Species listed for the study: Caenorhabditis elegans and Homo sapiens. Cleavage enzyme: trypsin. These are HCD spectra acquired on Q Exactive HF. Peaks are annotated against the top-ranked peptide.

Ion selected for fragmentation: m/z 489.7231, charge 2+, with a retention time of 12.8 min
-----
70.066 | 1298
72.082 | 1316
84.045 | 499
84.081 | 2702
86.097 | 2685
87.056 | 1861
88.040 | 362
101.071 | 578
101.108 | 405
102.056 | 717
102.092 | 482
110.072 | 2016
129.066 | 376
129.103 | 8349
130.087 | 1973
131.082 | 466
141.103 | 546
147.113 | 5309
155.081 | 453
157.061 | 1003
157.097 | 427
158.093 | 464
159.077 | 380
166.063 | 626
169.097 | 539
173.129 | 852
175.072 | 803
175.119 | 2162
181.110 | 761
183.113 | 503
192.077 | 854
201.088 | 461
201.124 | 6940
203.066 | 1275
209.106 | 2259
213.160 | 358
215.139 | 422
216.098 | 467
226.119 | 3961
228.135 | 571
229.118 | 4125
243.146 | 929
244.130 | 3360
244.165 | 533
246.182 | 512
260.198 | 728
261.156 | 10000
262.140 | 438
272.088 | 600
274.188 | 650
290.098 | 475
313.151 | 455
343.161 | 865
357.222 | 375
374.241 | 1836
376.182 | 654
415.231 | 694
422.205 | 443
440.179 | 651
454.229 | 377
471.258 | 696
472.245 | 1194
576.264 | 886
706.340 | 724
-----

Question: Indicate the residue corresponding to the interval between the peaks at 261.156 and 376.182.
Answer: Peak-to-peak difference 115.026; matches aspartate (D), residue mass 115.027.

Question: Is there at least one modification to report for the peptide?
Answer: No modifications to list.

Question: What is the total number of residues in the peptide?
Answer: It has 9 residues.

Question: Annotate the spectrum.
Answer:
  84.045 immonium E-H2O
  84.081 immonium K-NH3
  86.097 immonium L/I
  87.056 immonium N
  88.040 immonium D
  101.108 immonium K
  102.056 immonium E
  129.103 y1-H2O
  130.087 y1-NH3
  147.113 y1
  175.072 a2
  203.066 b2
  243.146 y2-H2O
  244.130 y2-NH3
  261.156 y2
  272.088 b3-H2O
  290.098 b3
  376.182 y3
  576.264 y5

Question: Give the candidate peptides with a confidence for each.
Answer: SDSLAEDNK (confidence 99%)